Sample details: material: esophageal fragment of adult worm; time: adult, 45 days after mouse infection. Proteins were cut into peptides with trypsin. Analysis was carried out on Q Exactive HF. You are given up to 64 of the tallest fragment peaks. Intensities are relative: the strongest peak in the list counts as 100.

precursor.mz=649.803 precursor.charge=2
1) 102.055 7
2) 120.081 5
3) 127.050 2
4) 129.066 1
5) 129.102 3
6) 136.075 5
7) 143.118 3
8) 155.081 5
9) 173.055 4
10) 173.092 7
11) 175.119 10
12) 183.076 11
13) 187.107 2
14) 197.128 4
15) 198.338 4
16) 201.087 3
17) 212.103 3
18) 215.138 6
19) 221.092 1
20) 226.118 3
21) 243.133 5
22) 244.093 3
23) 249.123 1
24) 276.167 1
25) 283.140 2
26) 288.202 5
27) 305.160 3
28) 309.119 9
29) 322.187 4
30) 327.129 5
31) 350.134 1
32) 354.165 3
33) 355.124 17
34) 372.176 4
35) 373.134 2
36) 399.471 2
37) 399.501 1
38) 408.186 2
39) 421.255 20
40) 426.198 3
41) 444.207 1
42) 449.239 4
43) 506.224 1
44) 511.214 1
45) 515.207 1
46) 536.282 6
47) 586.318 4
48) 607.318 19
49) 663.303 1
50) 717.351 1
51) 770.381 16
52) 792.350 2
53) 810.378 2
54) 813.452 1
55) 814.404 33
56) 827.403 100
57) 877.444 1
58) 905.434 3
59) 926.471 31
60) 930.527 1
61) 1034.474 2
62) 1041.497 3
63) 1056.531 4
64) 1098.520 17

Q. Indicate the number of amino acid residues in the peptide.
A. Number of residues: 12.

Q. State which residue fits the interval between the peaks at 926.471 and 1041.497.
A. Gap of 115.026 observed, consistent with residue mass 115.027 for aspartate (D).

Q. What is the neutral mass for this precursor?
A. 1297.591 Da [(m/z − 1.00728) × 2].

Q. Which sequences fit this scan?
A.
  EAGDVGYADVFR | very high, 99%

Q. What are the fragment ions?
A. a1 (102.055), imm. F (120.081), int AG (129.066), imm. Y (136.075), int GD (173.055), a2 (173.092), y1 (175.119), b2-H2O (183.076), b2 (201.087), int GY (221.092), int AGD (244.093), y2-NH3 (305.160), y2 (322.187), int YAD (350.134), b4-H2O (355.124), b4 (373.134), y3 (421.255), b6-H2O (511.214), y4 (536.282), y5 (607.318), y6 (770.381), y7-NH3 (810.378), y7 (827.403), y8 (926.471), y9 (1041.497), y10 (1098.520)
Another precursor seems to contribute: EIEIPGEQDLR (2+), giving b2 (243.133), y2 (288.202), b3 (372.176), y6 (717.351), y7 (814.404), y9 (1056.531)